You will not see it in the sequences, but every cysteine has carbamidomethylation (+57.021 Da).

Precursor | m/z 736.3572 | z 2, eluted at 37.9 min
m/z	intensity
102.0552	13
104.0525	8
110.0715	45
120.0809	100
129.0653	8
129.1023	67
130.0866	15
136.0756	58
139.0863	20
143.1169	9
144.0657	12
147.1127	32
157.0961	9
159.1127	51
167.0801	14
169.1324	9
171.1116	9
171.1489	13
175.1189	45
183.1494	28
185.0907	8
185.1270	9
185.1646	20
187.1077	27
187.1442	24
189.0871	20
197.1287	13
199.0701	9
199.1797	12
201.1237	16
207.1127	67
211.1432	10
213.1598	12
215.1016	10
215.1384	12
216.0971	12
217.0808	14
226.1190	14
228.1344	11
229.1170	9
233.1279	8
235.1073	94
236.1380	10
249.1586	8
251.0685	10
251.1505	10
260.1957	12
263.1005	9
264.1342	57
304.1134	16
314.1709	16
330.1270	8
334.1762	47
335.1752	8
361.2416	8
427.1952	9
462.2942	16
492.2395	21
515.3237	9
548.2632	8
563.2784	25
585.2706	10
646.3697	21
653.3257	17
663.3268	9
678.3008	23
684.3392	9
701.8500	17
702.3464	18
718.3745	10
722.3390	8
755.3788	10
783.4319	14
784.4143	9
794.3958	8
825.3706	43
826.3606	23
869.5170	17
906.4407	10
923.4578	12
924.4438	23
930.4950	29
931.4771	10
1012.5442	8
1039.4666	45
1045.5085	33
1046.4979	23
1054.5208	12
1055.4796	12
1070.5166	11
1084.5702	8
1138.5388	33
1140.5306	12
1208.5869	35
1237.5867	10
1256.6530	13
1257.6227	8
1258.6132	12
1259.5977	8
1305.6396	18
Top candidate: SFVVDVFDAGSNSK
Conf.: secure
Alternatives: none in contention
Formula: C65H98N16O23 | Calculated monoisotopic mass: 1470.6991 Da | Precursor mass error: +0.5 ppm | Explained intensity: 36% | Cleavages seen: 9 of 13 | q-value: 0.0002 | Precursor neutral mass: 1470.700 Da | Order not shown by the fragments: S1-F2, G10-S13
Peak identities: 147.1127 (y1), 492.2395 (y5), 563.2784 (y6), 678.3008 (y7), 825.3706 (y8), 924.4438 (y9), 1039.4666 (y10), 1138.5388 (y11), 1237.5867 (y12), 235.1073 (b2), 334.1762 (b3), 548.2632 (b5), 794.3958 (b7), 129.1023 (y1-H2O), 130.0866 (y1-NH3), 906.4407 (y9-H2O), 207.1127 (a2), 216.0971 (AGS internal), 314.1709 (VVD internal), 120.0809 (imm(F))

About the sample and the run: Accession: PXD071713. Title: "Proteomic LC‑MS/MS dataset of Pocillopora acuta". The material is from Pocillopora acuta. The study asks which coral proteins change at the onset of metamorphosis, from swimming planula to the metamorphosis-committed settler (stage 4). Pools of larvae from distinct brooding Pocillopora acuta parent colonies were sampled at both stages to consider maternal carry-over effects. Proteolytic enzyme: trypsin. Acquired on Q Exactive HF with HCD.